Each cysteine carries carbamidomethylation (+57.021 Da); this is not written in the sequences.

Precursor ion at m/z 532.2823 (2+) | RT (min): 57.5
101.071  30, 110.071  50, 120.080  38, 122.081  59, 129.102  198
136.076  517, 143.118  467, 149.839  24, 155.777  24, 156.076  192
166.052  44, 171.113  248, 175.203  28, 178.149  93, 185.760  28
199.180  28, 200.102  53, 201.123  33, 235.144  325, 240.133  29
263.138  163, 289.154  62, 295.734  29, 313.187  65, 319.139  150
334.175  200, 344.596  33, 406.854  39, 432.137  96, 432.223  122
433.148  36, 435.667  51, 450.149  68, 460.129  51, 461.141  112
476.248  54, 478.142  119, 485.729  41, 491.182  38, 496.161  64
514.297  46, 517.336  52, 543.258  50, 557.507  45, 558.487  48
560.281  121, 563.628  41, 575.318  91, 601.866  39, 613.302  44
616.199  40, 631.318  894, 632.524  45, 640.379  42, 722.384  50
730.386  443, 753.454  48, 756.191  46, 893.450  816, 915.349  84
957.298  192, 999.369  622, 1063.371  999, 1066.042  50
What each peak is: 156.076 is y1; 319.139 is y2; 432.223 is y3; 560.281 is y4; 631.318 is y5; 730.386 is y6; 893.450 is y7; 171.113 is b2; 334.175 is b3; 543.258 is y4-NH3; 143.118 is a2; 200.102 is AQ internal; 235.144 is VY-CO internal; 263.138 is VY internal; 313.187 is AQL internal; 476.248 is AQLY internal; 101.071 is imm. Q; 110.071 is imm. H; 136.076 is imm. Y
Proposed peptides:
* AVYVAQLYH | secure
Modifications: none | Share of listed intensity explained: 55% | From protein: Kinetochore protein Spc24 (SPC24, Q8NBT2) | Observed mass: 1062.550 Da

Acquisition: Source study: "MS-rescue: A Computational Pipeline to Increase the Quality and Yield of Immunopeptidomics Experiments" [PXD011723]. The sample is from Homo sapiens. Immunopeptidomics of the Jurkat T-cell leukemia line, in which HLA class I peptides were isolated after cell lysis with different detergents at concentrations above or below their critical micelle concentration. The data serve to test a computational pipeline that refines peptide-spectrum assignment using the HLA allele binding specificities of the cell line. The workflow contained no protease digestion step. The mass spectrometer used for acquisition was Orbitrap Fusion Lumos.